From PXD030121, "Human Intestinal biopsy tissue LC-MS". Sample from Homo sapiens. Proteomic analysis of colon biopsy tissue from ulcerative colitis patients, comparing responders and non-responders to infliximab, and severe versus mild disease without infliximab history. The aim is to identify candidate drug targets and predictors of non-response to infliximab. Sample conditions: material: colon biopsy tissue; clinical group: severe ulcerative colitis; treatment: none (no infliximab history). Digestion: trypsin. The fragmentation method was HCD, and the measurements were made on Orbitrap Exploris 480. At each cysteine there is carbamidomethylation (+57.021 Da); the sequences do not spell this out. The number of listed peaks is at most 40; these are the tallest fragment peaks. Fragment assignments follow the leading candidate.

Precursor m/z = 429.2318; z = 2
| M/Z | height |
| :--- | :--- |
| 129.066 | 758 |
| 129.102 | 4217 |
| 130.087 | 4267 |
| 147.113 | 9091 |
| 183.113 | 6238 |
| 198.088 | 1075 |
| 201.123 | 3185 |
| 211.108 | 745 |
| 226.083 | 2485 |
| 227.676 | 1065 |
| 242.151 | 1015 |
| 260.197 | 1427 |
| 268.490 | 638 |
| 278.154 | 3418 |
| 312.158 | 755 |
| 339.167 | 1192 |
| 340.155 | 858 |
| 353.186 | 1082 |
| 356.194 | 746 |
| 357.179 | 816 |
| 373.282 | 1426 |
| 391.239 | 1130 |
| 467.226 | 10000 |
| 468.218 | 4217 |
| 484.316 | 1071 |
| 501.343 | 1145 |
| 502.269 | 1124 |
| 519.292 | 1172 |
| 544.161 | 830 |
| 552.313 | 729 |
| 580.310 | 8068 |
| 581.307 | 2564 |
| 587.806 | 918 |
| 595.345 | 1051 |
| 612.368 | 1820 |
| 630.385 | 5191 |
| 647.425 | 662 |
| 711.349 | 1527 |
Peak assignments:
147.113	y1 +K
278.154	y2 +M
391.239	y3 +I
519.292	y4 +Q
226.083	b2 +QD(-18.01)
339.167	b3 +I
467.226	b4 +Q
580.310	b5 +I
711.349	b6 +M
129.102	y1-H2O
130.087	y1-NH3
502.269	y4-NH3
356.194	y6-H2O++
198.088	a2
552.313	a5
183.113	int(D(-18.01)I-CO)
211.108	int(D(-18.01)I)
242.151	int(IQ)
Best hit: QD(-18.01)IQIMK
Certainty: high, 85%
PTMs: dehydration on D2 | Error: +1.6 ppm | Cleavages seen: 5 of 6 | Taxon: Homo sapiens | Order not fixed by the main ion series: Q1-D2